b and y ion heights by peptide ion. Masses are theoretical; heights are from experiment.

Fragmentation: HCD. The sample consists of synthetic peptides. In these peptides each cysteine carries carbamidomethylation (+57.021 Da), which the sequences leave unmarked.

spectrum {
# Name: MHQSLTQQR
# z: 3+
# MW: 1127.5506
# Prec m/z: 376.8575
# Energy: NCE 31
m/z (Th);rel_int;Ion
175.119;669;y1+
242.602;60;b4++
266.646;40;y4++
269.107;939;b2+
303.178;739;y2+
397.165;450;b3+
431.236;929;y3+
484.197;509;b4+
532.284;999;y4+
597.281;60;b5+
}

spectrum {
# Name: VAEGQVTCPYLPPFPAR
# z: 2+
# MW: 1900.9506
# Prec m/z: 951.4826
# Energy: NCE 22
m/z (Th);rel_int;Ion
175.119;20;y1+
300.155;10;b3+
343.209;120;y3+
485.235;70;b5+
584.304;110;b6+
587.330;20;y5+
684.383;999;y6+
797.467;40;y7+
801.909;20;y14++
845.382;110;b8+
866.430;20;y15++
1057.583;190;y9+
1105.498;30;b10+
1217.614;80;y10+
1218.582;310;b11+
1318.661;130;y11+
1417.730;50;y12+
1559.756;20;b14+
}

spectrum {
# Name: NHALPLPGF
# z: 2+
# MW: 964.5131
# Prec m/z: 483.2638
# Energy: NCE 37
m/z (Th);rel_int;Ion
166.086;140;y1+
223.108;90;y2+
252.109;559;b2+
267.145;20;b5++
320.160;679;y3+
323.146;999;b3+
436.230;699;b4+
533.283;180;b5+
646.367;140;b6+
}

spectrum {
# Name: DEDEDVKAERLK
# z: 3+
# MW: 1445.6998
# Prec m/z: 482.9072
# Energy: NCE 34
m/z (Th);rel_int;Ion
147.113;60;y1+
245.077;460;b2+
260.197;20;y2+
308.692;70;y5++
360.104;420;b3+
372.740;220;y6++
416.298;60;y3+
422.274;420;y7++
479.788;220;y8++
489.146;20;b4+
544.309;300;y9++
545.341;120;y4+
601.822;999;y10++
604.173;10;b5+
616.378;559;y5+
666.344;90;y11++
744.473;230;y6+
843.541;50;y7+
958.568;30;y8+
}

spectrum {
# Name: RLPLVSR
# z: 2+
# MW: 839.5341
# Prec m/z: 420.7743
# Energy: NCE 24
m/z (Th);rel_int;Ion
175.119;819;y1+
262.151;50;y2+
270.192;260;b2+
286.182;220;y5++
342.724;80;y6++
361.219;50;y3+
480.329;290;b4+
571.356;999;y5+
579.398;689;b5+
666.430;699;b6+
684.440;899;y6+
}

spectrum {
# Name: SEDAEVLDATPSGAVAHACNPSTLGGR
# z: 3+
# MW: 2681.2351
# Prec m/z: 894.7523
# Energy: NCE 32
m/z (Th);rel_int;Ion
175.119;40;y1+
217.082;190;b2+
289.162;100;y3+
332.109;410;b3+
402.246;50;y4+
403.146;210;b4+
503.294;30;y5+
532.189;290;b5+
585.278;110;y11++
620.796;70;y12++
631.257;100;b6+
670.330;60;y13++
687.378;240;y7+
734.360;100;y15++
744.341;40;b7+
777.876;60;y16++
801.421;120;y8+
826.402;999;y17++
876.926;260;y18++
912.445;270;y19++
961.452;290;y9+
969.958;380;y20++
1026.500;430;y21++
1032.489;390;y10+
1076.034;150;y22++
1140.556;40;y23++
1169.548;440;y11+
1240.585;390;y12+
1339.654;110;y13+
1410.691;30;y14+
1467.712;40;y15+
1554.744;60;y16+
1651.797;240;y17+
}

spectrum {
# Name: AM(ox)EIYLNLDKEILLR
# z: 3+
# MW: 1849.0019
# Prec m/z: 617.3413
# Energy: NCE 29
m/z (Th);rel_int;Ion
175.119;50;y1+
219.080;250;b2+
288.203;30;y2+
348.122;170;b3+
386.258;50;y6++
401.287;60;y3+
443.771;20;y7++
461.206;40;b4+
500.314;30;y8++
514.371;70;y4+
557.335;120;y9++
613.877;200;y10++
624.270;20;b5+
643.414;120;y5+
695.409;579;y11++
751.951;370;y12++
771.509;80;y6+
816.472;999;y13++
886.536;120;y7+
889.990;30;y14++
999.620;70;y8+
1113.663;110;y9+
1226.747;50;y10+
1389.810;30;y11+
}

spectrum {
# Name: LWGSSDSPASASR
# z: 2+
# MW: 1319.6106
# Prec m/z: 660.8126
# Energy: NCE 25
m/z (Th);rel_int;Ion
262.151;30;y2+
300.171;440;b2+
333.188;20;y3+
357.192;70;b3+
420.220;20;y4+
444.224;50;b4+
511.231;20;y11++
531.256;20;b5+
588.310;170;y6+
604.271;250;y12++
646.283;40;b6+
675.342;140;y7+
733.315;30;b7+
790.369;100;y8+
877.401;160;y9+
964.433;130;y10+
1021.454;999;y11+
1207.534;20;y12+
}

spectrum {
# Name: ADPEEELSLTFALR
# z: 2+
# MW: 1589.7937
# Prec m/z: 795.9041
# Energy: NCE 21
m/z (Th);rel_int;Ion
175.119;30;y1+
288.203;20;y2+
359.240;40;y3+
413.167;20;b4+
506.309;60;y4+
542.209;40;b5+
607.356;100;y5+
671.252;70;b6+
702.872;999;y12++
720.440;70;y6+
760.386;20;y13++
784.336;110;b7+
807.472;170;y7+
871.368;40;b8+
920.556;90;y8+
984.452;30;b9+
1049.599;80;y9+
1085.500;30;b10+
1178.642;50;y10+
}

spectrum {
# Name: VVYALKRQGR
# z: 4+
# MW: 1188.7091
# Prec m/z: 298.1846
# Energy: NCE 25
m/z (Th);rel_int;Ion
175.119;20;y1+
276.844;10;y7+++
322.701;60;y5++
331.198;140;y8+++
360.199;10;y3+
364.221;50;y9+++
379.243;210;y6++
414.762;999;y7++
415.766;80;b7++
496.293;879;y8++
}